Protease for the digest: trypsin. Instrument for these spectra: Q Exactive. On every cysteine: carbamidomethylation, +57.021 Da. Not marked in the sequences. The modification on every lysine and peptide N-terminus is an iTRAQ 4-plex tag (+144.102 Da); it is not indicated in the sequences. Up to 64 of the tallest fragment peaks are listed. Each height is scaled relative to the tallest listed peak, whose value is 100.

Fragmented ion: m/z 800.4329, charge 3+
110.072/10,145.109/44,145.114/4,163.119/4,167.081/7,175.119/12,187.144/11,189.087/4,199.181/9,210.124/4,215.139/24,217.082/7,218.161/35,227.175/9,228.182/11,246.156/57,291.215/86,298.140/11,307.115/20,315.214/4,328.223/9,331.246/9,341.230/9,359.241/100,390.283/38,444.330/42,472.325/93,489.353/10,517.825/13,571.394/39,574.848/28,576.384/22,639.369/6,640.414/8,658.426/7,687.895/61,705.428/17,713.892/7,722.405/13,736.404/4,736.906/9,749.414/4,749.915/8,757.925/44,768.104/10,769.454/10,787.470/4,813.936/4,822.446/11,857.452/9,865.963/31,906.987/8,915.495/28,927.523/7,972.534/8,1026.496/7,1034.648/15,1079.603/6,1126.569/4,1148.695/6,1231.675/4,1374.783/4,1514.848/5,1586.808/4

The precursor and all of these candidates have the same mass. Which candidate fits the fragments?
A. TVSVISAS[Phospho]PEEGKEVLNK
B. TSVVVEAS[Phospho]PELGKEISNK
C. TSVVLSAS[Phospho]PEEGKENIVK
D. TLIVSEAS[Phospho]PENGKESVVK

TLIVSEAS[Phospho]PENGKESVVK (D). Match counts for b and y ions: 2 for A, 2 for B, 3 for C and 18 for D.

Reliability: firm
Interpreted peaks: 291.22 y1; 390.28 y2; 489.35 y3; 576.38 y4; 705.43 y5; 1034.65 y7; 517.83 y7++; 1148.70 y8; 574.85 y8++; 639.37 y9++; 1374.78 y10; 687.90 y10++; 246.16 b1; 359.24 b2; 472.33 b3; 571.39 b4; 658.43 b5; 787.47 b6; 722.41 y11-H3PO4++; 1514.85 y12-H3PO4; 757.93 y12-H3PO4++; 822.45 y13-H3PO4++; 865.96 y14-H3PO4++; 915.50 y15-H3PO4++; 341.23 b2-H2O; 640.41 b5-H2O; 769.45 b6-H2O; 927.52 b8-H3PO4; 906.99 b15-H3PO4++; 218.16 a1; 331.25 a2; 444.33 a3; 189.09 internal SE-CO; 199.18 internal LI-CO; 217.08 internal SE; 227.18 internal LI; 145.11 cleaved tag